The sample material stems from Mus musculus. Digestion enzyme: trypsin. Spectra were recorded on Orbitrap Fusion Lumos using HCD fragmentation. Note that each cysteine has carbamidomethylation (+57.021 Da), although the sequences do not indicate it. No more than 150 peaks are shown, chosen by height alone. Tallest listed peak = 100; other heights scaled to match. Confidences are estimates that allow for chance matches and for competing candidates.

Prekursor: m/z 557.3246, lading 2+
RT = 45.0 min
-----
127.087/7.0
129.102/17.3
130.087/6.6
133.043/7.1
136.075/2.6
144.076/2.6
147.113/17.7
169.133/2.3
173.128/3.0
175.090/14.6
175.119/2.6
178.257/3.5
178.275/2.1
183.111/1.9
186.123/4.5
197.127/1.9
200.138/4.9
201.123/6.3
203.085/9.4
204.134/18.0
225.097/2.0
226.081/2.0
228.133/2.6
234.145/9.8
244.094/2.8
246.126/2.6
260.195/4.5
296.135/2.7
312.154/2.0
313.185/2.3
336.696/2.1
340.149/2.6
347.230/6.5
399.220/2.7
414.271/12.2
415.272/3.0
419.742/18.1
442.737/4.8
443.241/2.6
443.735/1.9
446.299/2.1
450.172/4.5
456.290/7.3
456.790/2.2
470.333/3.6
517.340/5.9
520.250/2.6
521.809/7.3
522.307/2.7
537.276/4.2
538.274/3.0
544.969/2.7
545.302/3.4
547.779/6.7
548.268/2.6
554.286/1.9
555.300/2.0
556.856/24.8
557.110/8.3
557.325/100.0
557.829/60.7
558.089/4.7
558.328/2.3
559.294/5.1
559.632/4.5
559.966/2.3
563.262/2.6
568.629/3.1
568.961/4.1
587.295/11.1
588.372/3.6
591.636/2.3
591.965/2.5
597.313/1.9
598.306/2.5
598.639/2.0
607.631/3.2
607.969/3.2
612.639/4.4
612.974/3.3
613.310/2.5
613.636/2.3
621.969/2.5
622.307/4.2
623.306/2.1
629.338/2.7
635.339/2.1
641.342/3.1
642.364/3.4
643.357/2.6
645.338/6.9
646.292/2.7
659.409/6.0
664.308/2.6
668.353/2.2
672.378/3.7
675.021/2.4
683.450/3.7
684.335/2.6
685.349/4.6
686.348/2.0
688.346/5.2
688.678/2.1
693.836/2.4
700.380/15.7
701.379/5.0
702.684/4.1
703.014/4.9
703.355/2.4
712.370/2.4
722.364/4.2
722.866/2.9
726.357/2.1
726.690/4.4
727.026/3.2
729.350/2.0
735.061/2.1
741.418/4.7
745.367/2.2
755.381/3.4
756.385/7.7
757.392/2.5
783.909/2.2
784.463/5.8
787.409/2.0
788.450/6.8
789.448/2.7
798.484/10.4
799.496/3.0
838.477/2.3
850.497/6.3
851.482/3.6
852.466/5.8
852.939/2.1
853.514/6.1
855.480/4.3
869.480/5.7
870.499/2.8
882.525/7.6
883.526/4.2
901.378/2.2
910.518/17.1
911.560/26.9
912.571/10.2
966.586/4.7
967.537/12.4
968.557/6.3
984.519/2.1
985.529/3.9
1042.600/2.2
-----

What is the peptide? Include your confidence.
AMLDRIPLGK, probability 0.99

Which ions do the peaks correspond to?
| m/z | ion |
|---|---|
| 129.102 | y1-H2O |
| 130.087 | y1-NH3 |
| 147.113 | y1 |
| 175.090 | a2 |
| 186.123 | y2-H2O |
| 203.085 | b2 |
| 204.134 | y2 |
| 399.220 | b7²⁺ |
| 414.271 | y4 |
| 415.272 | y4 13C |
| 456.290 | y8²⁺ |
| 456.790 | y8²⁺ 13C |
| 521.809 | y9²⁺ |
| 522.307 | y9²⁺ 13C |
| 557.325 | precursor²⁺ |
| 557.829 | precursor²⁺ 13C |
| 558.328 | precursor²⁺ 13C2 |
| 587.295 | b5 |
| 683.450 | y6 |
| 700.380 | b6 |
| 701.379 | b6 13C |
| 798.484 | y7 |
| 882.525 | a8 |
| 883.526 | a8 13C |
| 910.518 | b8 |
| 911.560 | y8 |
| 912.571 | y8 13C |
| 967.537 | b9 |
| 1042.600 | y9 |

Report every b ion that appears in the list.
b2, b5, b6, b7, b8 and b9.

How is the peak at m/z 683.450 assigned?
m/z 683.450 represents y6, namely the last 6 residues (RIPLGK), charge 1+.

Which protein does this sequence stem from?
L-xylulose reductase (Dcxr, Q91X52), residues 199 to 208.

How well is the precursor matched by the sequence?
Theory gives m/z 557.3261; the error is then -2.6 ppm.